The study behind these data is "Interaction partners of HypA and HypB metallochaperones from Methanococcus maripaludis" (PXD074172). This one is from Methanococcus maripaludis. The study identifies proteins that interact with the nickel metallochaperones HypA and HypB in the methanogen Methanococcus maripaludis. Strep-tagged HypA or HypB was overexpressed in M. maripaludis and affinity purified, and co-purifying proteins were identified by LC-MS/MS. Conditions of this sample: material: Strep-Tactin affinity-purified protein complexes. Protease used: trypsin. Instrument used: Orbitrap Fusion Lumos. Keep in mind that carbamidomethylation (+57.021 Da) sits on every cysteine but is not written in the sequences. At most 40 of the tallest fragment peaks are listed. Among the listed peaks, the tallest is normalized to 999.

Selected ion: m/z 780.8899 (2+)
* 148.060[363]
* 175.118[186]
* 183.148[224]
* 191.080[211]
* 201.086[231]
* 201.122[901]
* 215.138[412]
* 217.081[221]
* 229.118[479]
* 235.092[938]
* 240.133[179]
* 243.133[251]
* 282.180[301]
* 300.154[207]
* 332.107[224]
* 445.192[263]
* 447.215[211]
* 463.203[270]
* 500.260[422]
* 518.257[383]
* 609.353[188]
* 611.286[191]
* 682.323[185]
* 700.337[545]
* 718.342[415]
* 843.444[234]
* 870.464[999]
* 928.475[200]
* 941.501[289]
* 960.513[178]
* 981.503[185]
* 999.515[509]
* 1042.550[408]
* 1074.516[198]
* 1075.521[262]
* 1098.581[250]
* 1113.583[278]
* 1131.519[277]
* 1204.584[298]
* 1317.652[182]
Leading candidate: EAVVM(ox)TAPIAVLDSE (99%)
PTMs: oxidation on M5
Theoretical neutral mass: 1559.7753 Da
Share of listed intensity explained: 41%
Cleavages seen: 8 of 14
Cleavage: one end was not made by the enzyme
Stretches of unproven order: E1-A2, V4-A7, P8-I9, L12-D13
Fragment annotation: 148.060 = y1 | 201.086 = b2 | 217.081 = y2-H2O | 235.092 = y2 | 282.180 = int. API | 300.154 = b3 | 332.107 = y3-H2O | 445.192 = y4-H2O | 463.203 = y4 | 700.337 = b7-H2O | 718.342 = b7 | 843.444 = y8 | 928.475 = b9 | 981.503 = b10-H2O | 999.515 = b10 | 1098.581 = b11